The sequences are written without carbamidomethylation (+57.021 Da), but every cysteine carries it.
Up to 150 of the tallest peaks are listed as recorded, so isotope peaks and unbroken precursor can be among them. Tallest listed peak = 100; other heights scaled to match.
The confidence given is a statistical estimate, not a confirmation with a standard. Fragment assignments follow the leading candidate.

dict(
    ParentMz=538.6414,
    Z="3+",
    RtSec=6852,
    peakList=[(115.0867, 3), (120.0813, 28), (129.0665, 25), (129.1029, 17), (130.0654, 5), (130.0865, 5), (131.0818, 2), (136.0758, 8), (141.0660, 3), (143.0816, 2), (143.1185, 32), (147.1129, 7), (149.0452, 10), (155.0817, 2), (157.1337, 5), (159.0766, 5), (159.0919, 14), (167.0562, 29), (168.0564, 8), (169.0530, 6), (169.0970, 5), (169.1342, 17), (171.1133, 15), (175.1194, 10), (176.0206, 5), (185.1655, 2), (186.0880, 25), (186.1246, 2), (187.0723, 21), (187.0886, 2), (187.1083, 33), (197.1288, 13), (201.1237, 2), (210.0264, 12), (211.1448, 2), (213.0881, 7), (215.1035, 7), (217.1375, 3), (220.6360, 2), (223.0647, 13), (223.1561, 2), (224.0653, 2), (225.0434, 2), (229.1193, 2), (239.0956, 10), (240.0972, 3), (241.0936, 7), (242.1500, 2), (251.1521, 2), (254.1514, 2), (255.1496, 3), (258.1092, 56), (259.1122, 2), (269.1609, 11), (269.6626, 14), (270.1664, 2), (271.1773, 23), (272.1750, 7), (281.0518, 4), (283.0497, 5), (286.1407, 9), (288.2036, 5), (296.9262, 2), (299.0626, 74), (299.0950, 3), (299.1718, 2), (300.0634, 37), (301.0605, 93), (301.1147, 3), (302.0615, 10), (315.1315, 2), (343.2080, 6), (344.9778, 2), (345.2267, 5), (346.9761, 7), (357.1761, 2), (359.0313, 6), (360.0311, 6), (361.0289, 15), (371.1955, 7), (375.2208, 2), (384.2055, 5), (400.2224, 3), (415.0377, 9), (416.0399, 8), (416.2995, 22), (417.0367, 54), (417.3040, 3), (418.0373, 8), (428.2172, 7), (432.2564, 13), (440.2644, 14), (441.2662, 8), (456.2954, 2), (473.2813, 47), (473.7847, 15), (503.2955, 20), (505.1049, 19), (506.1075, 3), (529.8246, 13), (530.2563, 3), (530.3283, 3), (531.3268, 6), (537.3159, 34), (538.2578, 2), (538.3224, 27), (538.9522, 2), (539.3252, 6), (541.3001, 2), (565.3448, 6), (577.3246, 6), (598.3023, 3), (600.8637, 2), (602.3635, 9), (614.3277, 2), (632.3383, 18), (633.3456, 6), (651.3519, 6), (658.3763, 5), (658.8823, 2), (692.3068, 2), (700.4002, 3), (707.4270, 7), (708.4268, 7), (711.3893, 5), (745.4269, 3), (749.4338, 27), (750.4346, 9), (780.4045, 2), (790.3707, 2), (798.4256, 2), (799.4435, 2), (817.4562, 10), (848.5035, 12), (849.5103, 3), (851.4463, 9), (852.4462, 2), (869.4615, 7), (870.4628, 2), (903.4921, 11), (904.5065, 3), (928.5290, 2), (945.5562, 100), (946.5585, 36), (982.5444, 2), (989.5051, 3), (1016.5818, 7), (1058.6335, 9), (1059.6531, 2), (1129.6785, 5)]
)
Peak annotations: y8 at 945.5562, int DAA at 258.1092, y8 2+ at 473.2813, y8 M+1 at 946.5585, immonium F at 120.0813, y6 at 749.4338, b2 at 129.0665, b3 at 186.0880, a4 at 271.1773, y3 at 416.2995, y1-H2O at 129.1029, y8 2+ M+1 at 473.7847, y9 2+ at 529.8246, y7 at 848.5035, int GLD at 286.1407, y9 at 1058.6335, y5 at 602.3635, y6 M+1 at 750.4346, y1 at 147.1129, int LDAA at 371.1955, b8-H2O at 651.3519, y4 at 531.3268, y10 2+ at 565.3448, y12 2+ at 658.3763, y1-NH3 at 130.0865, y10 at 1129.6785, y7 M+1 at 849.5103, y3 M+1 at 417.3040, y9 2+ M+1 at 530.3283, y6 2+ at 375.2208, b4 at 299.1718, y12 2+ M+1 at 658.8823, int DAA M+1 at 259.1122, y11 2+ at 600.8637, y8-NH3 at 928.5290, int AGL at 242.1500, int AGLD at 357.1761
Call: GAGLDAALPVFADLRK
Probability: 0.99
PTMs: none | Elemental formula: C73H120N20O21 | Share of listed intensity explained: 35% | Observed mass: 1612.902 Da | Order not shown by the fragments: G1-A2, L14-R15

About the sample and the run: The proteins had been digested by trypsin. The measurements were made on Q Exactive.